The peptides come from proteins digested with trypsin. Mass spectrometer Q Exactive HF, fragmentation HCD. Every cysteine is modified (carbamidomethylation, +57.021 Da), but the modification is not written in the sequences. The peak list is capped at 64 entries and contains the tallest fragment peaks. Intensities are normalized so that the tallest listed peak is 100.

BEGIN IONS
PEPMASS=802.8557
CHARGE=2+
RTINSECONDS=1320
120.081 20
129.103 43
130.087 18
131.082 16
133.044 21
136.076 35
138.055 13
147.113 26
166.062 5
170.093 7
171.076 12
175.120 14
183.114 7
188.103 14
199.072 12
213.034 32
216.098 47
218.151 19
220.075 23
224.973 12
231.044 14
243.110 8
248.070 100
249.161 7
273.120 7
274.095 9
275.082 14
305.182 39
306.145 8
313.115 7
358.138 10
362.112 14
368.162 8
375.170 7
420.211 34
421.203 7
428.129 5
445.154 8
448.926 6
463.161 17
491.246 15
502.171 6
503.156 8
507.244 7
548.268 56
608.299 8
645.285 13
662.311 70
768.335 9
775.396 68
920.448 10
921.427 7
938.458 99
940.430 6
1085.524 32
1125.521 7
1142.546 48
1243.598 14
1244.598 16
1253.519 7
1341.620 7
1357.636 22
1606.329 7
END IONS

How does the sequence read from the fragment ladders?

Taking the precursor at m/z 802.8557 with its charge of 2+, we get a neutral mass of 1603.697 Da.

y series, C-terminal residue first, counted from water plus a proton (19.018):
y1 147.113: +128.095 = K
y2 218.151: +71.038 = A
y3 305.182: +87.031 = S
y4 420.211: +115.029 = D
y5 491.246: +71.035 = A
y6 548.268: +57.022 = G
y7 662.311: +114.043 = N
y8 775.396: +113.085 = L/I
y9 938.458: +163.062 = Y
y10 1085.524: +147.066 = F
y11 1142.546: +57.022 = G
y12 1243.598: +101.052 = T
y13 1357.636: +114.038 = N
Delta (MH+ - last y): 247.07 = perhaps C(+57.02) + S (order unknown)

b ions, from the N-terminus, starting at a proton (1.007):
b2 248.070: +247.063 = perhaps C(+57.02) + S (order unknown)
b3 362.112: +114.042 = N
b4 463.161: +101.049 = T

The steps fix <gap 247.063>NTGFYLNGADSAK, where a mass stands for residues that they leave open. L stands for leucine or isoleucine, which have the same mass.

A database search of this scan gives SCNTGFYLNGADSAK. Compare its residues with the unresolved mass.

SC(+57.02) accounts for the 247.063 gap (calc. 247.063).
Peptide mass: 1603.694 Da (calculated).

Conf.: 99%
Marked peaks: 120.081 = F immonium; 129.103 = y(1)-H2O; 130.087 = y(1)-NH3; 133.044 = C(cam) immonium; 136.076 = Y immonium; 147.113 = y(1); 188.103 = int. NT-CO; 216.098 = int. NT; 218.151 = y(2); 220.075 = a(2); 243.110 = int. NGA; 248.070 = b(2); 273.120 = int. NTG; 275.082 = int. CN; 305.182 = y(3); 306.145 = int. TGF; 358.138 = int. NGAD; 362.112 = b(3); 368.162 = int. GFY; 420.211 = y(4); 445.154 = b(4)-H2O; 463.161 = b(4); 491.246 = y(5); 502.171 = b(5)-H2O; 503.156 = b(5)-NH3; 548.268 = y(6); 645.285 = y(7)-NH3; 662.311 = y(7); 775.396 = y(8); 920.448 = y(9)-H2O; 921.427 = y(9)-NH3; 938.458 = y(9); 1085.524 = y(10); 1125.521 = y(11)-NH3; 1142.546 = y(11); 1243.598 = y(12); 1244.598 = y(12) isotope; 1357.636 = y(13)